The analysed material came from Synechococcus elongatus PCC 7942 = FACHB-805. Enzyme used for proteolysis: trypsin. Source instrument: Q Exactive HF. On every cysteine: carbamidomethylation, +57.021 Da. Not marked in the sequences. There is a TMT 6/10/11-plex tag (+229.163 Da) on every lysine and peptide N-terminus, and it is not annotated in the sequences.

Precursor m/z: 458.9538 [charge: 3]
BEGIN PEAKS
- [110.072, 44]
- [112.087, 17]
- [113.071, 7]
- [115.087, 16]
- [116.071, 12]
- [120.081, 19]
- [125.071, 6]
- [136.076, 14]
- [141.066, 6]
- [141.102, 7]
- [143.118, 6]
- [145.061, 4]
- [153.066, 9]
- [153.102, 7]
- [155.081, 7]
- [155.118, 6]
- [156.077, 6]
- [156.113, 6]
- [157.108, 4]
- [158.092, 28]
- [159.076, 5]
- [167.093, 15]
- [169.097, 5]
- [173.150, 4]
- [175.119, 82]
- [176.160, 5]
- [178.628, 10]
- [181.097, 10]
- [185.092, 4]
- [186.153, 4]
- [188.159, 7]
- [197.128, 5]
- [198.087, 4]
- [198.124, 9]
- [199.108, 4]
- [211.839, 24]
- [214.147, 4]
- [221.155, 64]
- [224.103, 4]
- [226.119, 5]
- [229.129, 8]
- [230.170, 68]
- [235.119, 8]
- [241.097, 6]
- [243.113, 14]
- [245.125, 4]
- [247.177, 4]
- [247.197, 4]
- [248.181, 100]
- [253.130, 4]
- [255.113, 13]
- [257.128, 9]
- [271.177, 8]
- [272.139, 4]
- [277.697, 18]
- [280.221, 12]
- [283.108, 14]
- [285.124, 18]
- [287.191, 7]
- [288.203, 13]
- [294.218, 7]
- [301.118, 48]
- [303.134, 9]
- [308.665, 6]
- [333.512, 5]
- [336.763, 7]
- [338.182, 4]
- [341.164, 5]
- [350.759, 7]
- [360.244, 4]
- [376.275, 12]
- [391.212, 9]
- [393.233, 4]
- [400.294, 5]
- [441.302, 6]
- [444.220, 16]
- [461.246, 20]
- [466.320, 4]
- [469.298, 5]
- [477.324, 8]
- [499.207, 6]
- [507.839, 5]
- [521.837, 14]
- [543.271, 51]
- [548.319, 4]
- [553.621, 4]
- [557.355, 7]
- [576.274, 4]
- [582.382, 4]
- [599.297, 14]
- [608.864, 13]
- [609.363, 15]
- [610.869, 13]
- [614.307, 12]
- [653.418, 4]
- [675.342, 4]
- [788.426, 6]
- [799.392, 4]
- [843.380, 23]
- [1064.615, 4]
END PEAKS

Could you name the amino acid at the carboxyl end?
Arginine [R].

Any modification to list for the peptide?
No, none to report.

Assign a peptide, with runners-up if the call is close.
KIVDQASR
Confidence: 99%

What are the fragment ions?
R-NH3 immonium	112.087
y1-H2O	157.108
y1-NH3	158.092
y1	175.119
tag ion	230.170
y2-NH3	245.125
b1²⁺	294.218
b2²⁺	350.759
b3²⁺	400.294
y4-NH3	444.220
y4	461.246
b5²⁺	521.837
b6²⁺	557.355
y5	576.274
y6	675.342
y7	788.426

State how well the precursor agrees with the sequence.
Compared with the calculated m/z (458.9538), the error amounts to -0.1 ppm.

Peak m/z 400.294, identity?
The peak at m/z 400.294 is the ion b3²⁺, which here means the first 3 residues (KIV), charge 2+.

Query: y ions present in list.
y1, y4, y5, y6 and y7.